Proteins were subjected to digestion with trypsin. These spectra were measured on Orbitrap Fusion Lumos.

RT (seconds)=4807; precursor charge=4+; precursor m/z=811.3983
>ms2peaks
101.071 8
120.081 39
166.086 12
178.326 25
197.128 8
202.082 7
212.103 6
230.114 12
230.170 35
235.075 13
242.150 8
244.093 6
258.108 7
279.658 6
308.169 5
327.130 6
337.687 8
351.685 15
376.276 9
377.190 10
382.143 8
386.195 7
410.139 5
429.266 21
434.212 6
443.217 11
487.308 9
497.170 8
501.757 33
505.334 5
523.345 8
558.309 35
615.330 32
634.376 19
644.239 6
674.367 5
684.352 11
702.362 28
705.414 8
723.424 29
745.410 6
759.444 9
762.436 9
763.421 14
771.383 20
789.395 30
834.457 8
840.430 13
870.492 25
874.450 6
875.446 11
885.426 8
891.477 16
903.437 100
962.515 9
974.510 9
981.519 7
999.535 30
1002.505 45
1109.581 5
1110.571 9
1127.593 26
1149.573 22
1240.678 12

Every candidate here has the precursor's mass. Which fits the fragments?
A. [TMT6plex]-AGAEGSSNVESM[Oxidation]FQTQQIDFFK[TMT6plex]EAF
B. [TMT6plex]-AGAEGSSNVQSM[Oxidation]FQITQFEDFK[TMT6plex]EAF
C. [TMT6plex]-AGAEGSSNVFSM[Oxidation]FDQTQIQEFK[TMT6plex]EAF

Best fit: C

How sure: 99%
Ion assignments:
101.071  immonium Q
120.081  immonium F
166.086  y1
202.082  int(SN)
212.103  int(QT-H2O)
230.114  int(QT)
230.170  whole tag
235.075  int(SM[Oxidation])
242.150  int(QI)
244.093  int(DQ)
258.108  int(QE)
382.143  int(FSM[Oxidation])
410.139  int(M[Oxidation]FD)
429.266  b3
487.308  int(K[TMT6plex]E)
497.170  int(SM[Oxidation]FD)
505.334  int(FK[TMT6plex])
558.309  b4
615.330  b5
634.376  int(EFK[TMT6plex])
674.367  a6
684.352  b6-H2O
702.362  b6
705.414  y4-H2O
723.424  y4
762.436  int(QEFK[TMT6plex])
763.421  int(EFK[TMT6plex]E)
771.383  b7-H2O
789.395  b7
870.492  y5
875.446  a8
885.426  b8-H2O
903.437  b8
974.510  a9
981.519  y6-H2O
999.535  y6
1002.505  b9
1109.581  y7-H2O
1110.571  y7-NH3
1127.593  y7
1149.573  b10
1240.678  y8